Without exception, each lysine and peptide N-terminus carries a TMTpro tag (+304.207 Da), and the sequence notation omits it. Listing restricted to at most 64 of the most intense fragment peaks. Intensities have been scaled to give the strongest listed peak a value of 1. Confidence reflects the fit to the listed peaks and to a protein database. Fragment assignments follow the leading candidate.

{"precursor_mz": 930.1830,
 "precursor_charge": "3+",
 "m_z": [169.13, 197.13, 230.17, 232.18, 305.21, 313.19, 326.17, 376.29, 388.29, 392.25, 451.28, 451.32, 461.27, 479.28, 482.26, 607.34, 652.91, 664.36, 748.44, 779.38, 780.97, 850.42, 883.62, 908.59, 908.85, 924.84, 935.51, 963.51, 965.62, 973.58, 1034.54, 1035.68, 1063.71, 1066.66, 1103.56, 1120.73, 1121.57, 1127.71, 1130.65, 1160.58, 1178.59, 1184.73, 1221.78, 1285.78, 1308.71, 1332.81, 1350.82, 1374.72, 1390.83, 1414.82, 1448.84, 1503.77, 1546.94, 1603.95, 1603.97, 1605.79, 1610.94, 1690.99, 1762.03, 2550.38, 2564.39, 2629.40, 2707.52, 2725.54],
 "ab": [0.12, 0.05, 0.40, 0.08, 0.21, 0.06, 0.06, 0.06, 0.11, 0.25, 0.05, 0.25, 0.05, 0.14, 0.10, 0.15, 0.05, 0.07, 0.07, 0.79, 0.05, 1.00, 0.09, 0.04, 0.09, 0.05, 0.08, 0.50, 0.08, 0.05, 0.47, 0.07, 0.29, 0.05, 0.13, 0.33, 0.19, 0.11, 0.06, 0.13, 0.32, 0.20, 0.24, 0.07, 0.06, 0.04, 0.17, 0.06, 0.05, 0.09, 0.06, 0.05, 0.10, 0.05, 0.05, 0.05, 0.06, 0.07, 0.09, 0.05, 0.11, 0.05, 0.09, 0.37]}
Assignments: y1 = 451.32; y2 = 883.62; y4 = 1127.71; y5 = 1184.73; y6 = 1285.78; y7 = 1414.82; y9 = 1610.94; b1 = 392.25; b2 = 479.28; b3 = 607.34; b4 = 664.36; b5 = 779.38; b6 = 850.42; b7 = 963.51; b8 = 1034.54; b9 = 1121.57; b10 = 1178.59; b12 = 1374.72; b13 = 1503.77; y4-CH4SO = 1063.71; y5-CH4SO = 1120.73; y6-CH4SO = 1221.78; y7-CH4SO = 1350.82; y8-H2O++ = 748.44; y9-CH4SO = 1546.94; y10-CH4SO = 1603.97; y11-CH4SO = 1690.99; y12-CH4SO = 1762.03; b2-H2O = 461.27; b9-H2O = 1103.56; b10-H2O = 1160.58; a2 = 451.28; a7 = 935.51; precursor-CH4SO+++ = 908.85; internal-PV-CO = 169.13; internal-PV = 197.13; internal-PVE = 326.17; cleaved tag = 305.21
Ranked matches:
  SSQGDALASGPVETGPM(+15.99)KK	high, 99%
PTMs: oxidation on M17 | Calculated mass: 2787.5258 Da | Mass error: +0.5 ppm | Cleavages seen: 16 of 18 | Taxon: Mus musculus | Precursor neutral mass: 2787.527 Da | Order not fixed by the main ion series: P11-V12, P16-M17

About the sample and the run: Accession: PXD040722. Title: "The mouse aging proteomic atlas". Derived from Mus musculus. Sample details: strain: C57BL/6J; genotype: wild type; mixed in run: ages 6, 15, 24 and 30 months. Proteolysis was carried out with trypsin. Acquisition instrument: Orbitrap Fusion Lumos.